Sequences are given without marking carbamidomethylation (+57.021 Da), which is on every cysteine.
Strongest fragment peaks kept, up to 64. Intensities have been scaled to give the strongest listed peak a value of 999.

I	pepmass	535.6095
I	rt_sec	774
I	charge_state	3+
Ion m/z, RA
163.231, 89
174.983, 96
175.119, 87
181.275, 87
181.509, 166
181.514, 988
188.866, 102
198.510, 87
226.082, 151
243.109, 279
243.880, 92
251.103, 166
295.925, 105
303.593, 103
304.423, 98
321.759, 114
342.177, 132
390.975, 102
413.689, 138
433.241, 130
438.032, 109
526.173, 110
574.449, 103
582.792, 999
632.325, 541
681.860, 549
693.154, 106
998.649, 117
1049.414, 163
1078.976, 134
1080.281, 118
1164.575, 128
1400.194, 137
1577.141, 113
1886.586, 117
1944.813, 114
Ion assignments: 175.119 is y1 | 1164.575 is y10 | 582.792 is y10++ | 632.325 is y11++ | 681.860 is y12++ | 243.109 is b2 | 342.177 is b3 | 226.082 is b2-NH3
Ranking: {"NQVVPVQDQHGVER": "90%"}
Calculated mass: 1603.8067 Da
Matched intensity: 41%
Cleavages seen: 4 of 13
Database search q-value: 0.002
Source protein: HECT-type E3 ubiquitin transferase (CHLRE_12g548100v5, A0A2K3D6D9)
Location: 40-53
Residues whose order the peaks leave open: N1-Q2, P5-E13

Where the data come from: The biological material was derived from Chlamydomonas reinhardtii. Conditions of this sample: strain: CC-4422 (dhc1b-3, mt+); genotype: dhc1b-3 temperature-sensitive dynein-2 heavy chain mutant; material: cilia; treatment: 34 °C for 10 hours, in situ DSSO cross-linking; medium: Tris-acetate-phosphate (TAP); extract: DSSO cross-linked peptides, size exclusion chromatography fraction; fraction: SEC A2. Digestion: trypsin. Instrument = Orbitrap Eclipse.